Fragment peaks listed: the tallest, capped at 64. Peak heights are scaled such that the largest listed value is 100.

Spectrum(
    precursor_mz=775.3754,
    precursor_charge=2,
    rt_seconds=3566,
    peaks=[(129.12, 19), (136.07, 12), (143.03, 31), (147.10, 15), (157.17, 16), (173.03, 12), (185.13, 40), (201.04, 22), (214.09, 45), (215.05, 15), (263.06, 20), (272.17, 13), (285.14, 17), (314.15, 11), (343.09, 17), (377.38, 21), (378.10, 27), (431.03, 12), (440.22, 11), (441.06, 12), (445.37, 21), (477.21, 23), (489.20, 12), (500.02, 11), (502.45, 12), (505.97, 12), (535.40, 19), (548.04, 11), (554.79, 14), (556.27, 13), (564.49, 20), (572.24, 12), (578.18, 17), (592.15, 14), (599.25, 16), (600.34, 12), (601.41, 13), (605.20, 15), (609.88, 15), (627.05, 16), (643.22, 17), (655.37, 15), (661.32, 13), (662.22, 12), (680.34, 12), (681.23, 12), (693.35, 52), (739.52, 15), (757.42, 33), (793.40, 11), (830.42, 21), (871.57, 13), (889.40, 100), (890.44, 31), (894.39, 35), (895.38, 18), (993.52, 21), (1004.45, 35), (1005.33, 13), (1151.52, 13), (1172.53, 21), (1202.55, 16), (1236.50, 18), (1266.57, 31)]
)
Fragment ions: 889.40 is y9, 693.35 is y7, 185.13 is b2, 1004.45 is y10, 1266.57 is y12, 890.44 is y9 iso1, 445.37 is y9^2, 535.40 is y5, 129.12 is y1-H2O, 643.22 is b6-H2O, 157.17 is a2, 147.10 is y1, 1005.33 is y10 iso1, 1151.52 is y11, 661.32 is b6
What it could be:
* IAVDM[Oxidation]DPVTGSATEK 0.99
PTMs: oxidation on M5 | Precursor error: +1.4 ppm | Share of listed intensity explained: 34% | Measured neutral mass: 1548.736 Da | Order taken from the database: I1-A2, P7-V8, T9-G10, S11-E14

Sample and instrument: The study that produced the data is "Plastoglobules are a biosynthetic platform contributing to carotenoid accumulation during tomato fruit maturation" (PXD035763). Sample from Solanum lycopersicum. Proteolysis was carried out with trypsin. The experiment used Orbitrap Exploris 480 as its mass spectrometer. Low-resolution MS/MS; allow 0.5 m/z on fragment masses.